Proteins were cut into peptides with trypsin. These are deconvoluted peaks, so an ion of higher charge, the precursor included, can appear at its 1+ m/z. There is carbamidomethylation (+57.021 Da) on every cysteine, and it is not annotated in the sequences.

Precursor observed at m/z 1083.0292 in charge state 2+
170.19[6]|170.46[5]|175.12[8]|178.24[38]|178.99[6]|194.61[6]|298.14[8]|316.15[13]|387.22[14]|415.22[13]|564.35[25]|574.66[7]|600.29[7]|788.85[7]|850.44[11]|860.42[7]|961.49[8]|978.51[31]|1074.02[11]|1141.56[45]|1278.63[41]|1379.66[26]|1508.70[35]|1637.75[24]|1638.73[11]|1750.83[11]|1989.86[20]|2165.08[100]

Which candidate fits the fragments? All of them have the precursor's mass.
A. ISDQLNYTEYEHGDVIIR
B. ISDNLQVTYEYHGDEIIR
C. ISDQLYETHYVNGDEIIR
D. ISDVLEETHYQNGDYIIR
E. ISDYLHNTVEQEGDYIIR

Select D (ISDVLEETHYQNGDYIIR).

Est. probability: 99%
Peak assignments:
  175.12 y1
  298.14 b3-H2O
  316.15 b3
  387.22 a4
  415.22 b4
  564.35 y4
  850.44 y7
  961.49 y8-NH3
  978.51 y8
  1074.02 prec-H2O^2
  1141.56 y9
  1278.63 y10
  1379.66 y11
  1508.70 y12
  1637.75 y13
  1750.83 y14